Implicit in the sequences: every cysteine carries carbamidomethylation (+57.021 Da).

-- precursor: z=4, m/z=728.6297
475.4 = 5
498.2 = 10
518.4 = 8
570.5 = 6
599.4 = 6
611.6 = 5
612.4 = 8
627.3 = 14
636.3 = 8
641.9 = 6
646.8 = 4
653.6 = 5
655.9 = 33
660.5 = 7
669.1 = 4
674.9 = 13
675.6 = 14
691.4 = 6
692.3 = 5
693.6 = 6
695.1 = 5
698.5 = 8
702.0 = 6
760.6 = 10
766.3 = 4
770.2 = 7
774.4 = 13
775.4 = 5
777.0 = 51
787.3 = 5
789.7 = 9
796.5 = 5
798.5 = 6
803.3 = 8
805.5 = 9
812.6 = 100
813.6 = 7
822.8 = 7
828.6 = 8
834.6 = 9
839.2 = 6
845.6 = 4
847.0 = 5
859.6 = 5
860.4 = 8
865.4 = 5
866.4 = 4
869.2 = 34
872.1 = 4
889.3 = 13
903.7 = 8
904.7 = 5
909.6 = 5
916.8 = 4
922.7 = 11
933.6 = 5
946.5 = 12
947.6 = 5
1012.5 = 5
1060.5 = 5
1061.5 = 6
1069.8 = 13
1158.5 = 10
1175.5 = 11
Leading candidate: KQEIIKVTEQLIEAIS(fo)NGDFESYTK (prob. 0.90)
Modifications: formylation on S16
Mass error: +1.2 ppm
Bond coverage: 12 of 24
Order not shown by the fragments: K1-I5, K6-L11, I12-E13, Y23-K25
Marked peaks: y_4 498.2 | y_5 627.3 | y_6 774.4 | y_7 889.3 | y_8 946.5 | y_9 1060.5 | y_10 1175.5 | b_5 612.4 | b_11++ 655.9 | b_13++ 777.0 | b_14++ 812.6 | b_15++ 869.2 | b_22+++ 834.6 | y_10-NH3 1158.5 | b_21+++ or y_21+++ 805.5 | b_15-H2O++ or b_15-NH3++ 860.4 | b_19++ or b_9 1069.8 | y_6 iso1 775.4 | y_8 iso1 947.6

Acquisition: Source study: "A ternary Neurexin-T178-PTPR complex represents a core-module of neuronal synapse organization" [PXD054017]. Species in the dataset: Mus musculus and Rattus norvegicus. Conditions of this sample: material: brain membrane fraction; treatment: affinity purification with anti-GBRG2; method: Orbitrap Elite, CID top10. Proteins were proteolysed with trypsin. Fragments were measured at unit resolution, so match them within 0.5 m/z.